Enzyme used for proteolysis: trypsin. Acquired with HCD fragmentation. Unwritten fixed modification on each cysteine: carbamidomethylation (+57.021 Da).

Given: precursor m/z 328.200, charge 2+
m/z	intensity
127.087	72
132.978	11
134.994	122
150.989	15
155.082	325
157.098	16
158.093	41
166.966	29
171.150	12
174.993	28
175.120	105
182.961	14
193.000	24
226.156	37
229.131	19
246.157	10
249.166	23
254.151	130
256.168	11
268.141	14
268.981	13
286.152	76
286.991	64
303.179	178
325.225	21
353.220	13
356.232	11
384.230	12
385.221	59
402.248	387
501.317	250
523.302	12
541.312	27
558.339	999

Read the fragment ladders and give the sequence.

The precursor is at m/z 328.200, its charge is 2+, and its neutral mass is 654.385 Da.

Reading from the C-terminal end, the y series starts at water plus a proton (19.018):
y1 175.120: +156.102 = R
y2 303.179: +128.059 = Q
y3 402.248: +99.069 = V
y4 501.317: +99.069 = V
y5 558.339: +57.022 = G
From the last y ion up to MH+: 97.05 = P

Stepping through the b ions from the N-terminus, beginning from a proton (1.007):
b2 155.082: +154.075 = perhaps G + P (order unknown)
b3 254.151: +99.069 = V
b4 353.220: +99.069 = V
Gap from the last b ion to MH+ - H2O: 284.16 = perhaps Q + R (order unknown)

It matches PGVVQR, which is 654.381 Da by calculation.

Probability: 0.98
Interpreted peaks: 558.339: y5 | 402.248: y3 | 155.082: b2 | 501.317: y4 | 303.179: y2 | 254.151: b3 | 175.120: y1 | 286.152: y2-NH3 | 127.087: a2 | 385.221: y3-NH3 | 158.093: y1-NH3 | 226.156: a3 | 541.312: y5-NH3 | 325.225: a4 | 157.098: int. GV | 353.220: b4 | 256.168: int. GVV